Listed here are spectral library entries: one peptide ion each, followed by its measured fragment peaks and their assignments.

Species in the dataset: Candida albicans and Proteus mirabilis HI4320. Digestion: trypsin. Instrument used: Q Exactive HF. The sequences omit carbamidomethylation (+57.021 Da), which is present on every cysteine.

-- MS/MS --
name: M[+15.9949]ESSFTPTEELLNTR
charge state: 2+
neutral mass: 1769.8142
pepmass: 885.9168
| No. | ProductMz | I | ion |
| ---: | ---: | ---: | ---: |
| 1 | 120.08 | 776 | imm(F) |
| 2 | 129.10 | 209 |  |
| 3 | 130.09 | 119 |  |
| 4 | 136.06 | 117 |  |
| 5 | 136.08 | 182 |  |
| 6 | 147.11 | 231 |  |
| 7 | 152.05 | 76 |  |
| 8 | 157.11 | 116 | y(1)-H2O+ |
| 9 | 158.09 | 115 | y(1)-NH3+ |
| 10 | 175.12 | 355 | y(1)+ |
| 11 | 185.09 | 196 |  |
| 12 | 187.11 | 265 |  |
| 13 | 195.08 | 106 |  |
| 14 | 209.14 | 71 |  |
| 15 | 211.15 | 187 |  |
| 16 | 213.08 | 134 | b(2)-CH4SO+ |
| 17 | 215.10 | 280 |  |
| 18 | 215.14 | 70 |  |
| 19 | 216.10 | 156 |  |
| 20 | 225.10 | 86 |  |
| 21 | 244.16 | 77 |  |
| 22 | 249.09 | 250 | a(2)+ |
| 23 | 256.18 | 74 |  |
| 24 | 259.07 | 200 | b(2)-H2O+ |
| 25 | 263.14 | 110 |  |
| 26 | 267.12 | 122 |  |
| 27 | 273.13 | 90 |  |
| 28 | 276.17 | 93 | y(2)+ |
| 29 | 277.08 | 467 | b(2)+ |
| 30 | 294.18 | 229 |  |
| 31 | 301.13 | 154 |  |
| 32 | 304.13 | 99 |  |
| 33 | 305.13 | 80 |  |
| 34 | 362.17 | 270 |  |
| 35 | 363.20 | 378 |  |
| 36 | 364.12 | 195 | b(3)+ |
| 37 | 390.21 | 86 | y(3)+ |
| 38 | 433.14 | 117 | b(4)-H2O+ |
| 39 | 457.19 | 99 | internal PTEE |
| 40 | 460.24 | 72 |  |
| 41 | 497.32 | 97 |  |
| 42 | 552.27 | 146 |  |
| 43 | 569.30 | 999 |  |
| 44 | 571.30 | 77 |  |
| 45 | 598.30 | 103 |  |
| 46 | 599.29 | 77 |  |
| 47 | 602.32 | 89 |  |
| 48 | 611.27 | 77 |  |
| 49 | 616.38 | 160 | y(5)+ |
| 50 | 745.42 | 104 | y(6)+ |
| 51 | 838.45 | 110 |  |
| 52 | 839.46 | 140 |  |
| 53 | 874.47 | 80 |  |
| 54 | 951.54 | 73 |  |
| 55 | 1010.49 | 129 |  |
| 56 | 1032.53 | 77 |  |
| 57 | 1052.57 | 106 |  |
| 58 | 1054.56 | 88 | y(9)-H2O+ |
| 59 | 1072.56 | 837 | y(9)+ |
| 60 | 1173.58 | 327 |  |
| 61 | 1201.64 | 586 |  |
| 62 | 1407.71 | 185 | y(12)+ |
| 63 | 1494.73 | 102 | y(13)+ |
| 64 | 1495.71 | 89 |  |
Posterior probability: 99%

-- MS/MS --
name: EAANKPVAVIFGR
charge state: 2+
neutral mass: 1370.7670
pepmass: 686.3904
| No. | ProductMz | I | ion |
| ---: | ---: | ---: | ---: |
| 1 | 120.08 | 179 | imm(F) |
| 2 | 129.10 | 523 |  |
| 3 | 130.09 | 54 |  |
| 4 | 136.06 | 32 |  |
| 5 | 136.08 | 162 |  |
| 6 | 143.12 | 73 |  |
| 7 | 147.11 | 88 |  |
| 8 | 147.25 | 34 |  |
| 9 | 152.06 | 31 |  |
| 10 | 153.04 | 29 |  |
| 11 | 155.08 | 37 |  |
| 12 | 157.11 | 30 | y(1)-H2O+ |
| 13 | 158.09 | 62 | y(1)-NH3+ |
| 14 | 169.13 | 37 | internal PV-CO |
| 15 | 173.09 | 86 | a(2)+ |
| 16 | 175.12 | 210 | y(1)+ |
| 17 | 183.08 | 40 | b(2)-H2O+ |
| 18 | 186.09 | 53 | internal AN |
| 19 | 193.10 | 60 |  |
| 20 | 197.13 | 38 | internal PV |
| 21 | 201.09 | 124 | b(2)+ |
| 22 | 209.09 | 102 |  |
| 23 | 217.02 | 74 |  |
| 24 | 217.04 | 63 |  |
| 25 | 226.12 | 455 |  |
| 26 | 243.14 | 61 | internal NK |
| 27 | 254.11 | 67 | b(3)-H2O+ |
| 28 | 258.15 | 36 |  |
| 29 | 261.16 | 98 |  |
| 30 | 262.12 | 134 |  |
| 31 | 268.17 | 68 | internal PVA |
| 32 | 272.12 | 75 | b(3)+ |
| 33 | 278.12 | 39 |  |
| 34 | 297.16 | 132 | b(6)-H2O++ |
| 35 | 303.14 | 31 |  |
| 36 | 323.14 | 37 |  |
| 37 | 339.24 | 41 |  |
| 38 | 367.24 | 74 | internal PVAV |
| 39 | 379.21 | 64 | y(3)+ |
| 40 | 401.29 | 48 |  |
| 41 | 424.22 | 42 |  |
| 42 | 425.22 | 60 |  |
| 43 | 479.22 | 46 |  |
| 44 | 480.32 | 36 | internal PVAVI |
| 45 | 492.29 | 75 | y(4)+ |
| 46 | 508.82 | 32 |  |
| 47 | 557.38 | 35 |  |
| 48 | 661.06 | 36 |  |
| 49 | 662.40 | 105 | y(6)+ |
| 50 | 761.46 | 56 | y(7)+ |
| 51 | 836.28 | 35 |  |
| 52 | 841.50 | 44 | y(8)-NH3+ |
| 53 | 858.52 | 999 | y(8)+ |
| 54 | 987.62 | 45 |  |
Posterior probability: 99%

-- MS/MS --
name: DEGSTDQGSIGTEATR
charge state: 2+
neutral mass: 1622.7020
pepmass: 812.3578
| No. | ProductMz | I | ion |
| ---: | ---: | ---: | ---: |
| 1 | 136.06 | 58 |  |
| 2 | 145.06 | 75 | internal GS |
| 3 | 153.07 | 37 |  |
| 4 | 158.09 | 45 | y(1)-NH3+ |
| 5 | 169.06 | 37 |  |
| 6 | 171.08 | 112 | internal ST-H2O |
| 7 | 175.12 | 246 | y(1)+ |
| 8 | 181.06 | 109 |  |
| 9 | 185.06 | 35 |  |
| 10 | 189.09 | 47 | internal ST |
| 11 | 199.07 | 107 |  |
| 12 | 210.09 | 85 |  |
| 13 | 217.08 | 540 | a(2)+ |
| 14 | 227.07 | 35 | b(2)-H2O+ |
| 15 | 228.10 | 114 |  |
| 16 | 238.08 | 35 |  |
| 17 | 244.09 | 80 | internal DQ |
| 18 | 245.08 | 610 | b(2)+ |
| 19 | 256.09 | 69 |  |
| 20 | 259.14 | 50 | y(2)-NH3+ |
| 21 | 266.08 | 43 |  |
| 22 | 276.17 | 127 | y(2)+ |
| 23 | 284.09 | 105 | b(3)-H2O+ |
| 24 | 286.10 | 51 |  |
| 25 | 302.10 | 346 | b(3)+ |
| 26 | 321.12 | 40 |  |
| 27 | 325.12 | 80 |  |
| 28 | 330.18 | 35 | y(3)-NH3+ |
| 29 | 339.13 | 62 |  |
| 30 | 343.12 | 130 |  |
| 31 | 344.11 | 39 |  |
| 32 | 345.14 | 37 | internal TDQ |
| 33 | 347.20 | 310 | y(3)+ |
| 34 | 353.11 | 87 |  |
| 35 | 361.14 | 100 | a(4)+ |
| 36 | 371.12 | 127 | b(4)-H2O+ |
| 37 | 389.13 | 96 | b(4)+ |
| 38 | 436.15 | 86 |  |
| 39 | 454.16 | 119 |  |
| 40 | 472.17 | 79 | b(5)-H2O+ |
| 41 | 476.25 | 163 | y(4)+ |
| 42 | 489.19 | 36 |  |
| 43 | 506.31 | 64 |  |
| 44 | 569.19 | 61 |  |
| 45 | 577.29 | 159 | y(5)+ |
| 46 | 587.20 | 42 | b(6)-H2O+ |
| 47 | 599.37 | 57 |  |
| 48 | 600.36 | 35 |  |
| 49 | 616.30 | 53 | y(6)-H2O+ |
| 50 | 617.29 | 50 | y(6)-NH3+ |
| 51 | 634.32 | 968 | y(6)+ |
| 52 | 747.40 | 396 | y(7)+ |
| 53 | 834.43 | 302 | y(8)+ |
| 54 | 873.44 | 74 | y(9)-H2O+ |
| 55 | 874.43 | 39 | y(9)-NH3+ |
| 56 | 891.45 | 999 | y(9)+ |
| 57 | 1001.51 | 69 | y(10)-H2O+ |
| 58 | 1002.49 | 238 | y(10)-NH3+ |
| 59 | 1019.51 | 350 | y(10)+ |
| 60 | 1117.51 | 37 | y(11)-NH3+ |
| 61 | 1134.54 | 319 | y(11)+ |
| 62 | 1235.59 | 183 | y(12)+ |
| 63 | 1323.61 | 44 |  |
| 64 | 1379.62 | 69 |  |
Posterior probability: 99%